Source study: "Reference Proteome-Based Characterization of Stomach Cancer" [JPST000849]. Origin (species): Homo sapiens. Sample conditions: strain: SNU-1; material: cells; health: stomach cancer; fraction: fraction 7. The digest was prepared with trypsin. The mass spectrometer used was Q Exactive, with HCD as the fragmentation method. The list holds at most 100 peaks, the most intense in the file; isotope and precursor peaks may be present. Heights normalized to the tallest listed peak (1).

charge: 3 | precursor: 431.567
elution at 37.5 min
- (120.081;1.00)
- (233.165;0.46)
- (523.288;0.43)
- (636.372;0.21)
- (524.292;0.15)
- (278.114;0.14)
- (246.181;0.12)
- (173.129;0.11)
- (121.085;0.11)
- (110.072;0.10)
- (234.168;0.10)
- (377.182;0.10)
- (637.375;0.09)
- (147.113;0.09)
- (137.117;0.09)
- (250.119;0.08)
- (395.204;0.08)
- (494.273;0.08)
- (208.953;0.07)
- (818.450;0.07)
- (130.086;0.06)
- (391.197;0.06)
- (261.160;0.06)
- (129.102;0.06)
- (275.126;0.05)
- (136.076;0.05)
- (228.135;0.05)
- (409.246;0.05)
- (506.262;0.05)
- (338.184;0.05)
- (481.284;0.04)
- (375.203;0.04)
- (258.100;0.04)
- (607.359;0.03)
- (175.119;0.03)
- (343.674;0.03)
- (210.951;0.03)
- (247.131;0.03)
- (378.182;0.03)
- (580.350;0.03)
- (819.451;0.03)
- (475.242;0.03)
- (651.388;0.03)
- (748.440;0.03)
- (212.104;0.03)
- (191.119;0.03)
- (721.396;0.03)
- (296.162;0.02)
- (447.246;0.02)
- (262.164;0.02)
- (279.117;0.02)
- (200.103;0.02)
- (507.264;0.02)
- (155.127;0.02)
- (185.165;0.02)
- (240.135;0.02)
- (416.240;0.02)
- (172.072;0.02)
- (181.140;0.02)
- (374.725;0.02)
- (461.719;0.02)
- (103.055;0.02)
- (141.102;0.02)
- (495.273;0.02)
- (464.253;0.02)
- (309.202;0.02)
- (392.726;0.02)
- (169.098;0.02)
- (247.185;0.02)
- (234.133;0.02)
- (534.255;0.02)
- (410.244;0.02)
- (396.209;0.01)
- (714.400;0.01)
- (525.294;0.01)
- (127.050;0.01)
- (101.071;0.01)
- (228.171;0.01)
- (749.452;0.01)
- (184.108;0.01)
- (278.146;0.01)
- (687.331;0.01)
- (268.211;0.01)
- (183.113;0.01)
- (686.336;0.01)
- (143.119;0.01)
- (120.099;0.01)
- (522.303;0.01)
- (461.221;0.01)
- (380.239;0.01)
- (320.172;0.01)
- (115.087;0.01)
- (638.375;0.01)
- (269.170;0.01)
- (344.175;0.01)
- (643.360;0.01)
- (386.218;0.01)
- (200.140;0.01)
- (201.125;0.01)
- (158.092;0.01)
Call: SLHHPNIVGYR
Confidence in the match: 0.99
Other contenders: none close
Backbone bonds with an ion: 8 of 10
Protein match: Lymphokine-activated killer T-cell-originated protein kinase (PBK, Q96KB5)
Location: 91-101
Measured neutral mass: 1291.679 Da
Order not shown by the fragments: S1-L2, G9-Y10
Marked peaks: a(2) (173.129) | H immonium (110.072) | y(3) (395.204) | y(4) (494.273) | y(7) (818.450) | Y immonium (136.076) | b(3) (338.184) | y(5) (607.359) | y(1) (175.119) | b(6)(2+) (343.674) | y(7) isotope (819.451) | b(4) (475.242) | y(6) (721.396) | a(4) (447.246) | y(4) isotope (495.273) | y(3) isotope (396.209) | b(2)-18 (183.113) | b(6) (686.336) | b(3)-18 (320.172) | b(6)(2+) isotope (344.175) | b(2) (201.125) | y(1)-17 (158.092)